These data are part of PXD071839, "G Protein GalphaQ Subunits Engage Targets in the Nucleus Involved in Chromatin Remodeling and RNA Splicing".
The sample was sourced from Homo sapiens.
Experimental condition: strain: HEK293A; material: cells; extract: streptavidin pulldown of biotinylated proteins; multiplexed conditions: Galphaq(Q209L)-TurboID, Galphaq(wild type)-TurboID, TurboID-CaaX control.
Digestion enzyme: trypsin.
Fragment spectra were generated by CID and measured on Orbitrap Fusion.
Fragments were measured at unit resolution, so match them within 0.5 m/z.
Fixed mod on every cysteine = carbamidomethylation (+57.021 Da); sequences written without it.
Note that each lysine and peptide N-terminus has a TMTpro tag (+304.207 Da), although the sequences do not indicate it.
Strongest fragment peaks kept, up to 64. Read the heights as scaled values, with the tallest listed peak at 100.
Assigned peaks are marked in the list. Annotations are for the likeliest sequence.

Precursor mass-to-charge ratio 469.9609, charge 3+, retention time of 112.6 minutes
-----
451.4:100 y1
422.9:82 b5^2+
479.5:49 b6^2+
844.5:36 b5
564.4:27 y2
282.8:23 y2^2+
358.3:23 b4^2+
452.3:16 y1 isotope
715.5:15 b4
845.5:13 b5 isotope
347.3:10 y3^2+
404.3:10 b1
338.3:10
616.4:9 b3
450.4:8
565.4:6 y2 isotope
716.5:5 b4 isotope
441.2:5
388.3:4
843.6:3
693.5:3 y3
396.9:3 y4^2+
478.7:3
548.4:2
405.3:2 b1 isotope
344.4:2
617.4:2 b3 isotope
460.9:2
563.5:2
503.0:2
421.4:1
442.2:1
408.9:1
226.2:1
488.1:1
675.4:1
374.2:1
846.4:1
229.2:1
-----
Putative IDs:
1) VPDVELK | 0.50
2) VPDVEIK | 0.50
The sequence fits with Ile and with Leu.